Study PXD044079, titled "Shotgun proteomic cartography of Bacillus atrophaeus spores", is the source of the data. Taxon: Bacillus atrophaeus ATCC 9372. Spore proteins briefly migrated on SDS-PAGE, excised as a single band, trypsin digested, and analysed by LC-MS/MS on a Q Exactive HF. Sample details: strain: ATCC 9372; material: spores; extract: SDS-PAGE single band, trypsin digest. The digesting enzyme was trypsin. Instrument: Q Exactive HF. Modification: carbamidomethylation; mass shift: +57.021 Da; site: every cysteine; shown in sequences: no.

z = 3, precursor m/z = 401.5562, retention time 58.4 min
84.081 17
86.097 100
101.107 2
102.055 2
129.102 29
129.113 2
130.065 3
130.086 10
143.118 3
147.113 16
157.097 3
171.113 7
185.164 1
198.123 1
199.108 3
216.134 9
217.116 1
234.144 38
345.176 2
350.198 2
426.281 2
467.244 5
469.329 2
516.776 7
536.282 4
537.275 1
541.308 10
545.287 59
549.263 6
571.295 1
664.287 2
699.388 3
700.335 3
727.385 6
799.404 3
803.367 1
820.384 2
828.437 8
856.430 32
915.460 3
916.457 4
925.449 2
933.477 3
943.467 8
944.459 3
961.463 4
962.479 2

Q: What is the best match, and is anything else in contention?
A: IGVIRDWESK (prob. 99%)

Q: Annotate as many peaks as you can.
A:
- 84.081: imm. K-NH3
- 86.097: imm. L/I
- 101.107: imm. K
- 102.055: imm. E
- 129.102: y1-H2O
- 129.113: imm. R
- 130.086: y1-NH3
- 143.118: a2
- 147.113: y1
- 157.097: GV internal
- 171.113: b2
- 216.134: y2-H2O
- 217.116: y2-NH3
- 234.144: y2
- 345.176: y3-H2O
- 426.281: GVIR internal
- 467.244: y7^2
- 516.776: y8^2
- 536.282: y9-H2O^2
- 545.287: y9^2
- 549.263: y4
- 571.295: IRDW internal
- 664.287: y5
- 803.367: y6-NH3
- 915.460: y7-H2O
- 916.457: y7-NH3
- 933.477: y7

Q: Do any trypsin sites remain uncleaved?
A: Total missed: 1 (after R5).

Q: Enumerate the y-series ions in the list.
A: y1, y2, y4, y5, y7, y8 and y9.

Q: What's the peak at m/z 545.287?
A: The ion observed at m/z 545.287 is y9^2. It represents the last 9 residues (GVIRDWESK), charge 2+.